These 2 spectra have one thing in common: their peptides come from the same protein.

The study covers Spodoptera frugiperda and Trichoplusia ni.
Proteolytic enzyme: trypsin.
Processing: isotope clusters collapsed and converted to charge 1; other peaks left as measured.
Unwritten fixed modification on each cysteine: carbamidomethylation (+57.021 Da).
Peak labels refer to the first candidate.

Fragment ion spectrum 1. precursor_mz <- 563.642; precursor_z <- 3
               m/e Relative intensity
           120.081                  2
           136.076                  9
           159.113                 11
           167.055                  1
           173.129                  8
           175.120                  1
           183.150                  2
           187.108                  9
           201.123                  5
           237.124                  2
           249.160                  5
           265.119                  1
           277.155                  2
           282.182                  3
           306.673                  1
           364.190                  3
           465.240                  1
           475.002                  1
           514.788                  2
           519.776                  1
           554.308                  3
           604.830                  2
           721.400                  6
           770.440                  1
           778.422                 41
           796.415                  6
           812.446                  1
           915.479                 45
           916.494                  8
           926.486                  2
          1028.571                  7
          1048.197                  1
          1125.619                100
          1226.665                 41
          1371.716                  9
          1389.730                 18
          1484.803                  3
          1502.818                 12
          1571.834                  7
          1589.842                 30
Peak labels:
175.120	y1
721.400	y6
778.422	y7
915.479	y8
1028.571	y9
514.788	y9++
1125.619	y10
1226.665	y11
1389.730	y12
1502.818	y13
1589.842	y14
187.108	b2
554.308	y10-H2O++
604.830	y11-H2O++
1371.716	y12-H2O
1484.803	y13-H2O
1571.834	y14-H2O
282.182	b3-H2O
159.113	a2
173.129	SL-CO internal
201.123	SL internal
237.124	YT-CO internal
249.160	LY-CO internal
265.119	YT internal
277.155	LY internal
364.190	SLY internal
120.081	Imm-F
136.076	Imm-Y
Suggested sequence: VSLYTPLHGSALFQR
Chance of being right: 99%

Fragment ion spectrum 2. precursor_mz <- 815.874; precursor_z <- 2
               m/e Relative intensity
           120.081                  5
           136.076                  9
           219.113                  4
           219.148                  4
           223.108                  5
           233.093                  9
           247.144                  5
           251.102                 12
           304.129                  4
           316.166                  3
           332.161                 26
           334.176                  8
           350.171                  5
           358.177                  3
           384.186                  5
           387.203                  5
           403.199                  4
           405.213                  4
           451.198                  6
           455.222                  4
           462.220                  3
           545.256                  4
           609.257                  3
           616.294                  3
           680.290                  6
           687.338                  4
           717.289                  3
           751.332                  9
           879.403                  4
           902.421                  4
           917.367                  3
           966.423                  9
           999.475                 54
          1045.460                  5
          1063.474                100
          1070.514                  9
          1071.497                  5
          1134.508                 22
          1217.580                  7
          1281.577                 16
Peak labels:
462.220	y4
609.257	y5
680.290	y6
751.332	y7
966.423	y9
1063.474	y10
1134.508	y11
1281.577	y12
251.102	b2
350.171	b3
545.256	y5-CH4SO
616.294	y6-CH4SO
902.421	y9-CH4SO
999.475	y10-CH4SO
1045.460	y10-H2O
1070.514	y11-CH4SO
1217.580	y12-CH4SO
233.093	b2-H2O
332.161	b3-H2O
223.108	a2
219.113	FA internal
219.148	VF-CO internal
247.144	VF internal
316.166	FAP internal
334.176	SVF internal
384.186	APSQ internal
403.199	FAPS internal
405.213	SVFA internal
455.222	PSQAA internal
120.081	Imm-F
136.076	Imm-Y
Suggested sequence: YSVFAPSQAAM[+15.9949]DEAK
Chance of being right: 99%

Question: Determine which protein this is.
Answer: polyribonucleotide nucleotidyltransferase (LOC113504870, A0A7E5WSM3, Trichoplusia ni).

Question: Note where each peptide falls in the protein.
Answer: VSLYTPLHGSALFQR (357-371), YSVFAPSQAAMDEAK (628-642).

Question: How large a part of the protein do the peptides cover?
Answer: Of 752 residues, they cover 30 (4%).